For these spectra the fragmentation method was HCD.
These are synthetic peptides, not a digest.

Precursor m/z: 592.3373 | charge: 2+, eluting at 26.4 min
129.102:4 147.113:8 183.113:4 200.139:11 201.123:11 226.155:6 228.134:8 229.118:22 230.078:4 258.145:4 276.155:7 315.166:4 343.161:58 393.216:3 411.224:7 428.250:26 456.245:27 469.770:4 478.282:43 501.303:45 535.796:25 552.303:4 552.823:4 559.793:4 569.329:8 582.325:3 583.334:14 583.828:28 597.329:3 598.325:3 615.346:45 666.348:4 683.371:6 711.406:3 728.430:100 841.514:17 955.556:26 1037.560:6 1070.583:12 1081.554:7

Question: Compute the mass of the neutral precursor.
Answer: 1182.660 Da. Working: subtract the proton mass 1.00728 from the m/z, then multiply by 2.

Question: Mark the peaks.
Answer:
728.430: y6
343.161: b3
501.303: y4
615.346: y5
478.282: y8++
583.828: precursor-NH3++
456.245: b4
428.250: a4
955.556: y8
535.796: y9++
229.118: b2
841.514: y7
583.334: precursor-H2O++
1070.583: y9
201.123: a2
200.139: NI-CO internal
147.113: y1
228.134: NI internal
569.329: b5
276.155: y2
226.155: PK internal
683.371: b6
1037.560: b9
129.102: y1-H2O
552.303: b5-NH3
666.348: b6-NH3
258.145: y2-H2O
469.770: y8-NH3++
230.078: DN internal
315.166: a3
598.325: y5-NH3
711.406: y6-NH3
597.329: y5-H2O

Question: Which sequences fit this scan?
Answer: LDNILNPKEK
Confidence: 0.99
Other possibilities: none found